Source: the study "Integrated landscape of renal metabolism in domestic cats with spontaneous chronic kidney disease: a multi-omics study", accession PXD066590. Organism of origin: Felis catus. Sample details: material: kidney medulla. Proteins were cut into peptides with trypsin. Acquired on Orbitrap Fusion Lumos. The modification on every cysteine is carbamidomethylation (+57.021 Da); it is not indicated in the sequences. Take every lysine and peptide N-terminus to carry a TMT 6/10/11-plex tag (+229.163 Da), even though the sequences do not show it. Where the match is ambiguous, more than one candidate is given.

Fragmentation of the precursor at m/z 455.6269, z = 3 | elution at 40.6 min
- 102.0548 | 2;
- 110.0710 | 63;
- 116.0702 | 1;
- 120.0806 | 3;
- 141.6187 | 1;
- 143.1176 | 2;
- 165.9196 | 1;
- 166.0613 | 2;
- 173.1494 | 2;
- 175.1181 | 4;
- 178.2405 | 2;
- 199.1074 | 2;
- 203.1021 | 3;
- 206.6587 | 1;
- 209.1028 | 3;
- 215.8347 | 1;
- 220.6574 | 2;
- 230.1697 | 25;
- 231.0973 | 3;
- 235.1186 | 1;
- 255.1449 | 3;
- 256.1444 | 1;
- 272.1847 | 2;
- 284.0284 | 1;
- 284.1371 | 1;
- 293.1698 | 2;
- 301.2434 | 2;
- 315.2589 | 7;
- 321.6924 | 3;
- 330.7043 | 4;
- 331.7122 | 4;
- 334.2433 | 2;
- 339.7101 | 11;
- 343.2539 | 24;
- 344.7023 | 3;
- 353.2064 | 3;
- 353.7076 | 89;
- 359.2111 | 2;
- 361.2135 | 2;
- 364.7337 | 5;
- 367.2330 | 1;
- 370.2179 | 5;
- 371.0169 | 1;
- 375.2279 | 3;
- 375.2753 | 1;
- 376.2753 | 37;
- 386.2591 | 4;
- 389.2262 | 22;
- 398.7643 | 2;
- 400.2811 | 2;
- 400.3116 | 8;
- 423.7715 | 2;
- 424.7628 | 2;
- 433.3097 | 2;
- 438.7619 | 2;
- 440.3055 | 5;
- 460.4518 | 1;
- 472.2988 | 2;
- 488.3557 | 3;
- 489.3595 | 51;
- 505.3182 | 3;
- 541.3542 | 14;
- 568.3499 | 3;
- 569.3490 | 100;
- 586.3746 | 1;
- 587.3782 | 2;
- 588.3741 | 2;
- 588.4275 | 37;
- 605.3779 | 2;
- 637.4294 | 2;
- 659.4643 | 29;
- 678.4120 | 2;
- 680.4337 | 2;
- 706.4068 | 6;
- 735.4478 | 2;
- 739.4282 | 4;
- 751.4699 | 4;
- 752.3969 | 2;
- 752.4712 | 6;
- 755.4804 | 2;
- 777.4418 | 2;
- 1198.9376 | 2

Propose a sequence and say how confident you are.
{"LPEHAVLK": "confident, 99%"}

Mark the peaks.
102.0548 (E immonium); 110.0710 (H immonium); 209.1028 (internal HA); 230.1697 (intact tag); 315.2589 (a_1); 343.2539 (b_1); 344.7023 (b_4-H2O^2); 353.7076 (b_4^2); 376.2753 (y_1); 389.2262 (b_5^2); 398.7643 (y_5^2); 438.7619 (b_6^2); 440.3055 (b_2); 489.3595 (y_2); 541.3542 (a_3); 569.3490 (b_3); 588.4275 (y_3); 659.4643 (y_4); 678.4120 (a_4); 706.4068 (b_4); 777.4418 (b_5)

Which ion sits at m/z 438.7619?
m/z 438.7619 is identified as b_6^2, representing the first 6 residues (LPEHAV), charge 2+.

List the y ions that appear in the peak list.
y1, y2, y3, y4 and y5.

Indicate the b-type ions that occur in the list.
b1, b2, b3, b4, b5 and b6.

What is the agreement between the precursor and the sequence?
-0.3 ppm, based on a calculated m/z of 455.6270.